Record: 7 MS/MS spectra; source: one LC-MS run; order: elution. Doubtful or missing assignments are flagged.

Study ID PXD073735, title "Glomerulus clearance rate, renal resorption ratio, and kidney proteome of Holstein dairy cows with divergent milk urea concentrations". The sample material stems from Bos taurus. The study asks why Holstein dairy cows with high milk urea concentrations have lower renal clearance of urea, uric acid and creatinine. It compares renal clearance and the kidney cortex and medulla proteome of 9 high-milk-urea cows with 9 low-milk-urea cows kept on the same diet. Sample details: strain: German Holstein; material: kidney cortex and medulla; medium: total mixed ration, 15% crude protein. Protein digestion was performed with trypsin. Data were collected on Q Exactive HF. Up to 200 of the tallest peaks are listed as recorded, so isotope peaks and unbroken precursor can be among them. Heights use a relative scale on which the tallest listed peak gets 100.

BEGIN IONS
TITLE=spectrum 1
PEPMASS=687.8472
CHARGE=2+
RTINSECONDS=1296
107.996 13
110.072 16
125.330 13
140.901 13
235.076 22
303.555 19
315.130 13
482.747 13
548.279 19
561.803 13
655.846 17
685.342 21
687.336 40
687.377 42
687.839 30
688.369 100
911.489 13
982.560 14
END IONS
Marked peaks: 235.076 is b2; 685.342 is y5; 548.279 is y4; 655.846 is precursor-CH4SO 2+; 110.072 is imm H; 982.560 is y8; 561.803 is y10-H2O 2+
What it could be:
1) M[Oxidation]SSAALIHHYTK	probable
Mass error: +2.7 ppm | Bond coverage: 4 of 11 | Protein: 4-hydroxy-2-oxoglutarate aldolase, mitochondrial (HOGA1, Q0P5I5) | Observed mass: 1373.680 Da

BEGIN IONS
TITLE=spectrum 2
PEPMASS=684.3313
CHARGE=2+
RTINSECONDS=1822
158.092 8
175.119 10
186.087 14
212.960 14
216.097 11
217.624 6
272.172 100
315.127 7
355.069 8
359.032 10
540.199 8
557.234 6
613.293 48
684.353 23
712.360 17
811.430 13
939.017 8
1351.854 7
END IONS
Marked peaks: 272.172 is y2; 613.293 is y5; 712.360 is y6; 186.087 is b2; 811.430 is y7; 175.119 is y1; 158.092 is a2; 540.199 is b5-NH3; 315.127 is b3; 557.234 is b5
What it could be:
1) NAENQVVPEDPR	secure
Mass error: +0.2 ppm | Bond coverage: 7 of 11 | Protein: Kinase D-interacting substrate of 220 kDa (KIDINS220, A0A3Q1M127) | Observed mass: 1366.648 Da

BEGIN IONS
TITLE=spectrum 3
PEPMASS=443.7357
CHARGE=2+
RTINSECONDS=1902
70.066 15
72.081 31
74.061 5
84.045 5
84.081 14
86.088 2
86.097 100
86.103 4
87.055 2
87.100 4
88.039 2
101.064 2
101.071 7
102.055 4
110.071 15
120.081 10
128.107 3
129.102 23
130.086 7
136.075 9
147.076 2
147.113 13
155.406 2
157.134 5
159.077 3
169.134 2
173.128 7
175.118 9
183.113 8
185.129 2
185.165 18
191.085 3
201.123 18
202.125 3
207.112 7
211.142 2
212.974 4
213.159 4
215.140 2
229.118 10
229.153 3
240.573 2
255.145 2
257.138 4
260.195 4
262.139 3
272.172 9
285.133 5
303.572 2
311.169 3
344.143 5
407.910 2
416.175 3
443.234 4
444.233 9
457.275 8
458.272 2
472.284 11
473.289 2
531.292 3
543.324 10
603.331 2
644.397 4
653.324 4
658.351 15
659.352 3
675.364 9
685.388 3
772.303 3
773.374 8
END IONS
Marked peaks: 86.097 is imm L/I; 201.123 is a2; 70.066 is imm P; 658.351 is y6; 472.284 is y4; 229.118 is b2; 543.324 is y5; 175.118 is y1; 272.172 is y2; 773.374 is y7; 344.143 is b3; 87.100 is imm L/I 13C; 659.352 is y6 13C; 159.077 is internal-AS; 202.125 is a2 13C; 255.145 is y2-NH3; 88.039 is imm D; 473.289 is y4 13C; 211.142 is internal-IP
What it could be:
1) LDDASIPR	secure
Mass error: +1.4 ppm | Bond coverage: 6 of 7 | Protein: Poly [ADP-ribose] polymerase (PARP4, A0A3Q1ME54) | Observed mass: 885.457 Da

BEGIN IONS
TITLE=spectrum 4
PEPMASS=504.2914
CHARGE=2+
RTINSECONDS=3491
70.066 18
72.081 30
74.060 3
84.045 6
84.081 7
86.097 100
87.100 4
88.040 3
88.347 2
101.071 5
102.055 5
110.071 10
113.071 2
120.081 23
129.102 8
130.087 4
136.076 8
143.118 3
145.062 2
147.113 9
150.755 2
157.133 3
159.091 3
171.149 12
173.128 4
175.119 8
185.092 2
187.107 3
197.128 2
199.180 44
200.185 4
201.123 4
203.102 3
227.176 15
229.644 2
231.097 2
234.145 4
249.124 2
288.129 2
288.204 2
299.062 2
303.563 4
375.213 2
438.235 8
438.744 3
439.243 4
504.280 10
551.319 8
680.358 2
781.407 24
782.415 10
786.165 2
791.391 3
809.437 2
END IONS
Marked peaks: 86.097 is imm L/I; 199.180 is a2; 781.407 is y7; 120.081 is imm F; 227.176 is b2; 782.415 is y7 13C; 147.113 is y1; 551.319 is y5; 438.235 is y4; 129.102 is y1-H2O; 84.081 is imm K-NH3; 84.045 is imm E-H2O; 102.055 is imm E; 234.145 is y2; 130.087 is y1-NH3; 87.100 is imm L/I 13C; 200.185 is a2 13C; 74.060 is imm T; 438.744 is y8-H2O 2+; 203.102 is internal-TE-CO; 680.358 is y6; 231.097 is internal-TE
What it could be:
1) LLTELGFSK	secure
Mass error: -1.6 ppm | Bond coverage: 6 of 8 | Protein: ribonucleoside-diphosphate reductase (RRM2B, A0AAA9RXC3) | Observed mass: 1006.568 Da

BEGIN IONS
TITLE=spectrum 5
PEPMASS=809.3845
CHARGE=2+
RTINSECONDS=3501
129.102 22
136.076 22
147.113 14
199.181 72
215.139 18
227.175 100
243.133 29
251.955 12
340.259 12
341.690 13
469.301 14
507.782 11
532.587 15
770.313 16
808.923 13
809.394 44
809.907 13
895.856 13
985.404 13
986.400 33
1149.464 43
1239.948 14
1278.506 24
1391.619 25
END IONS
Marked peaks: 227.175 is b2; 199.181 is a2; 1149.464 is y9; 243.133 is internal-LE; 129.102 is y1-H2O; 215.139 is internal-LE-CO; 469.301 is b4; 147.113 is y1; 985.404 is y8-NH3
What it could be:
1) LLELM[Oxidation]NQHDTEMK	uncertain
2) LLELMNQHDTEM[Oxidation]K	outside chance
Too few site-determining ions to place the modification firmly.
Protein: dual-specificity kinase (DYRK1B, A0AAA9TD48) | Observed mass: 1616.754 Da

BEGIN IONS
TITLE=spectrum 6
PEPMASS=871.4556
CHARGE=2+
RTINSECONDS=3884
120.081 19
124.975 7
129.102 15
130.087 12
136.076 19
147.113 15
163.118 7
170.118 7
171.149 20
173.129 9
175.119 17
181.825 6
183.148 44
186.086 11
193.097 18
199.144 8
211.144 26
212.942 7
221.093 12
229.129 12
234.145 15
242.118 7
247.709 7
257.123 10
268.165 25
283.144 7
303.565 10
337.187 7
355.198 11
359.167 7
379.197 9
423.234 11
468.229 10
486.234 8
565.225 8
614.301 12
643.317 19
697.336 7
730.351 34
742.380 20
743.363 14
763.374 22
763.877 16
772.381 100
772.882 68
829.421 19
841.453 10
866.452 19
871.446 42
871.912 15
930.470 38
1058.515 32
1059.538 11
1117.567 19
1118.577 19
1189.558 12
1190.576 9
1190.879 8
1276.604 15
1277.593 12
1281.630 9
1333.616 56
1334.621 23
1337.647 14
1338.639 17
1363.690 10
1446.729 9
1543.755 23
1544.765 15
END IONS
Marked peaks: 772.381 is y14 2+; 772.882 is y14 2+ 13C; 1333.616 is y12; 183.148 is internal-PL-CO; 871.446 is precursor 2+; 930.470 is y8; 730.351 is y6; 1058.515 is y9; 211.144 is internal-PL; 268.165 is internal-PLG; 1543.755 is y14; 1334.621 is y12 13C; 763.374 is y14-H2O 2+; 171.149 is a2; 643.317 is y5; 136.076 is imm Y; 829.421 is y7; 120.081 is imm F; 193.097 is internal-GY-CO; 175.119 is y1; 763.877 is y14-H2O 2+ 13C; 1544.765 is y14 13C; 1276.604 is y11; 1189.558 is y10; 221.093 is internal-GY; 423.234 is y3; 355.198 is internal-PLGS; 486.234 is internal-PLGSM; 199.144 is b2
What it could be:
1) VVPLGSMQTVSGYTFR	probable
Mass error: +5.6 ppm | Bond coverage: 11 of 15 | Protein: O-phosphoseryl-tRNA(Sec) selenium transferase (SEPSECS, E1BPY3) | Observed mass: 1740.897 Da
Probable co-eluting peptide: GAGAFGYFEVTHDITR, 2+, precursor 870.92. Ions: 186.086 is b3; 257.123 is b4; 742.380 is y6; 841.453 is y7; 1117.567 is y9; 1337.647 is y11

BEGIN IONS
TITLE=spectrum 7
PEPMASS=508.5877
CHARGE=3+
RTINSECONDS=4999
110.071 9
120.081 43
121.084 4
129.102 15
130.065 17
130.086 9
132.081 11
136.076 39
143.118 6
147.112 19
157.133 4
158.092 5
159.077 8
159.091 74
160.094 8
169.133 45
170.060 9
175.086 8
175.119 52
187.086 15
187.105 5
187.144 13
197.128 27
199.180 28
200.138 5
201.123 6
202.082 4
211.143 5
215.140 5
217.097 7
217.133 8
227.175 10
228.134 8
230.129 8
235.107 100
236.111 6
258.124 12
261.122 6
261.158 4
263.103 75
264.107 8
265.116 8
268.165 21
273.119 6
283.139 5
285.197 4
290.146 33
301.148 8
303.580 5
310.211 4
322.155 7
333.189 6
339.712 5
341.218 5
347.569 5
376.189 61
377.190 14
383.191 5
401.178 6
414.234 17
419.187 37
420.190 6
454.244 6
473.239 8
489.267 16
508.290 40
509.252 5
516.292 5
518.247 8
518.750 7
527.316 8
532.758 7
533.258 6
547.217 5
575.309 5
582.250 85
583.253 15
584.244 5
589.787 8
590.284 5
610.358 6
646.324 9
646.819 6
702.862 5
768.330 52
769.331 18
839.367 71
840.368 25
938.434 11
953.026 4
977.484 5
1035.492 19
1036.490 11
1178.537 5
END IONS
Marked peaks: 235.107 is a2; 582.250 is y4; 263.103 is b2; 159.091 is imm W; 839.367 is y6; 376.189 is b3; 768.330 is y5; 175.119 is y1; 169.133 is internal-PV-CO; 120.081 is imm F; 136.076 is imm Y; 419.187 is y3; 290.146 is y2; 199.180 is internal-LI-CO; 197.128 is internal-PV; 840.368 is y6 13C; 268.165 is internal-PVA; 1035.492 is y8; 769.331 is y5 13C; 489.267 is b4; 583.253 is y4 13C; 377.190 is b3 13C; 258.124 is internal-AW; 938.434 is y7; 1036.490 is y8 13C; 227.175 is internal-LI; 264.107 is b2 13C; 230.129 is internal-AW-CO; 160.094 is imm W 13C; 518.247 is y8 2+; 518.750 is y8 2+ 13C; 236.111 is a2 13C; 401.178 is y3-H2O; 420.190 is y3 13C; 273.119 is y2-NH3; 454.244 is internal-PVAW; 158.092 is y1-NH3; 211.143 is internal-IP; 310.211 is internal-IPV; 261.158 is internal-FL; 121.084 is imm F 13C
What it could be:
1) DFLIPVAWYEDR	secure
Mass error: -2.9 ppm | Bond coverage: 10 of 11 | Protein: Homogentisate 1,2-dioxygenase (HGD, A0A3Q1N7G4) | Observed mass: 1522.741 Da